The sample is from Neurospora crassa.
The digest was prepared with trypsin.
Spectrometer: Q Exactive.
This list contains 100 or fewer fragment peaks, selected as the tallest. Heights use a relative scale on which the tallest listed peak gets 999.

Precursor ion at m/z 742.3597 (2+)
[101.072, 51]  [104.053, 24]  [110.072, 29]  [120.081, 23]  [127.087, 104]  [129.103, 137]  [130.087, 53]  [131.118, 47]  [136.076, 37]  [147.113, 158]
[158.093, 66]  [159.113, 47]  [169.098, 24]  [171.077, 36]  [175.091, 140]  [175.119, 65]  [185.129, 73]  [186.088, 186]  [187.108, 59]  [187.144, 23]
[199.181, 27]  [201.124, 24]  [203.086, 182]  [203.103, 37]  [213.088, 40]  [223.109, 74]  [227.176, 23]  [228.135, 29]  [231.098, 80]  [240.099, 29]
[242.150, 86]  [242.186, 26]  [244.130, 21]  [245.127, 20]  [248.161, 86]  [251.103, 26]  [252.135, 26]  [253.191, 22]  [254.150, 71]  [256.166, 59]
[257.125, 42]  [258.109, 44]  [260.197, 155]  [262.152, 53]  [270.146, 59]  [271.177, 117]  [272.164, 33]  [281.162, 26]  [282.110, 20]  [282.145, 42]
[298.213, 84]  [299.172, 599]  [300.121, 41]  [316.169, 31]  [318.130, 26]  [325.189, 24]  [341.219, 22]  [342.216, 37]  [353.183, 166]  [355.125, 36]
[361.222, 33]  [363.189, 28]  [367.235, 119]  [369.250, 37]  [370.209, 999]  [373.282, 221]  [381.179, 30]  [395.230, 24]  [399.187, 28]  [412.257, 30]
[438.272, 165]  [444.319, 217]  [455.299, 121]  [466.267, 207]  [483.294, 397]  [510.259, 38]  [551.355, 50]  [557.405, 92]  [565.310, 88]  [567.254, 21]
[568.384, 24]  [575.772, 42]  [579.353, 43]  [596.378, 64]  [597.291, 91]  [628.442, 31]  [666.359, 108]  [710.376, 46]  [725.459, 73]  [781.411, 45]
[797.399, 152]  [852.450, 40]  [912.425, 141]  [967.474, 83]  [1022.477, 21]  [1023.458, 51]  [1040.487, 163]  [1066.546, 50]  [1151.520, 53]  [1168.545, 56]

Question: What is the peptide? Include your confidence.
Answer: AMLQQDMTGFVSR - 0.99

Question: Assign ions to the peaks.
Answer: y1+ at 175.119, y2+ at 262.152, y3+ at 361.222, y5+ at 565.310, y6+ at 666.359, y7+ at 797.399, y8+ at 912.425, y9+ at 1040.487, y10+ at 1168.545, b2+ at 203.086, b3+ at 316.169, y1-NH3+ at 158.093, y2-NH3+ at 245.127, y9-H2O+ at 1022.477, y9-NH3+ at 1023.458, y10-NH3+ at 1151.520, y10-H2O++ at 575.772, a2+ at 175.091, imm Q at 101.072, imm M at 104.053, imm F at 120.081

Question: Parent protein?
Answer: Leucine aminopeptidase 1 (lap1, Q7RYC8), residues 272 to 284.

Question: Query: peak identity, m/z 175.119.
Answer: The peak at m/z 175.119 comes from y1+, that is, the last residue (R), charge 1+.